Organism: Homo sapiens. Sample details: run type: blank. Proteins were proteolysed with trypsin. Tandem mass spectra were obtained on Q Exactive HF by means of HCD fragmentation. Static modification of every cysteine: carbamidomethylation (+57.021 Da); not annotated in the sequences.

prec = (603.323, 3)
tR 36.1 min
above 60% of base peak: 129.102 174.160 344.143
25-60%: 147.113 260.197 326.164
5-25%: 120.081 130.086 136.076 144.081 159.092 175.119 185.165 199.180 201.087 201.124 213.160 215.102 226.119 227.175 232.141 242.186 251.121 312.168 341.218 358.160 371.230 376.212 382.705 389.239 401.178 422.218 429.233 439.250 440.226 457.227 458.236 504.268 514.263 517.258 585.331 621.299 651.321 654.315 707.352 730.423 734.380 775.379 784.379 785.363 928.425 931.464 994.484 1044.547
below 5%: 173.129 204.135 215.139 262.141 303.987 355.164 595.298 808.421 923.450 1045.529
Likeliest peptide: REDLHILFSNHGEIK
ID confidence: very strong
Next best: none in contention
Share of listed intensity explained: 49%
Bond coverage: 8 of 14
Species: Homo sapiens
Measured neutral mass: 1806.947 Da
Order taken from the database: R1-D3, F8-G12
Peak assignments: y1 147.113 | y2 260.197 | y3 389.239 | y8 931.464 | y9 1044.547 | b3 401.178 | b4 514.263 | b5 651.321 | b5++ 326.164 | b6++ 382.705 | b7++ 439.250 | y1-H2O 129.102 | y1-NH3 130.086 | y2-H2O 242.186 | y3-H2O 371.230 | y4-NH3 429.233 | y8-H2O++ 457.227 | b8-NH3++ 504.268 | int. EDL 358.160 | imm(F) 120.081